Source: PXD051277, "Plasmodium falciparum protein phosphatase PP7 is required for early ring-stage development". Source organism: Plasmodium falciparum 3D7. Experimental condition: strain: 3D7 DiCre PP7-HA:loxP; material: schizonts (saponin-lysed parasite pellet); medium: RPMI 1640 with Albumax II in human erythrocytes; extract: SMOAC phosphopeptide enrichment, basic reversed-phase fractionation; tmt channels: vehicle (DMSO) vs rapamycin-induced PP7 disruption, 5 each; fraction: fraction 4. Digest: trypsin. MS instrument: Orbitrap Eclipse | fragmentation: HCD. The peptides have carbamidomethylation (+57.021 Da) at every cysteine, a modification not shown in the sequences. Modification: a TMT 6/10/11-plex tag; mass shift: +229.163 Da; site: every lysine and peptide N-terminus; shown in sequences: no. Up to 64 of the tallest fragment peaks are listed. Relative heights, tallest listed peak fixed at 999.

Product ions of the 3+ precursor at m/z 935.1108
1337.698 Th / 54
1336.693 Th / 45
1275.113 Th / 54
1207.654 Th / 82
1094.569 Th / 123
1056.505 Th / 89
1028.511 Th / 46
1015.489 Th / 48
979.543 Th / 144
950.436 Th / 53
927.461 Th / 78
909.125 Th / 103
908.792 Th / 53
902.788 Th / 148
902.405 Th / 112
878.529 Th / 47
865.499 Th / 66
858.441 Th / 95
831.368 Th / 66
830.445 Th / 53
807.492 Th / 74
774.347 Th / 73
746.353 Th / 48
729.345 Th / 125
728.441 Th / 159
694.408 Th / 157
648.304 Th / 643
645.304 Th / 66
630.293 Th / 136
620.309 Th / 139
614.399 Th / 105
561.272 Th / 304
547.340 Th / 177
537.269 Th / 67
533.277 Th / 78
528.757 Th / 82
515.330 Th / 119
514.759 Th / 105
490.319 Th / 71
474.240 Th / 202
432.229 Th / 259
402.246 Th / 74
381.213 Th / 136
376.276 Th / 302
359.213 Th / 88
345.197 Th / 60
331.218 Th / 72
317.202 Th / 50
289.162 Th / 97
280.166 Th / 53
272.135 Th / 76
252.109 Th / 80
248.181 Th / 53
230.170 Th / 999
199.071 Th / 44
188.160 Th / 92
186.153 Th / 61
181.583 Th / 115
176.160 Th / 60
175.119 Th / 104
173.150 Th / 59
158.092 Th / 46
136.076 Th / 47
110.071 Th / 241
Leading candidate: SDESPLS[Phospho]EQNAEIDNHNVLINR (0.99)
Precursor error: +2.9 ppm; Bond coverage: 16 of 21; Protein match: Uncharacterized protein (PF3D7_0606000, C6KSQ8); Organism: Plasmodium falciparum; Order taken from the database: P5-L6, S7-A11
Peak labels: immonium H at 110.07, y1-NH3 at 158.09, y1 at 175.12, tag ion at 230.17, internal-NH at 252.11, y2-NH3 at 272.14, y2 at 289.16, b1 at 317.20, y3 at 402.25, b2 at 432.23, y4 at 515.33, a3 at 533.28, b3 at 561.27, y5 at 614.40, a4 at 620.31, b4-H2O at 630.29, b4 at 648.30, y6 at 728.44, a6 at 830.45, b6 at 858.44, y7 at 865.50, b7-H3PO4 at 927.46, y8 at 979.54, b8-H3PO4 at 1056.51, y9 at 1094.57, y10 at 1207.65, y11 at 1336.69, y11 iso1 at 1337.70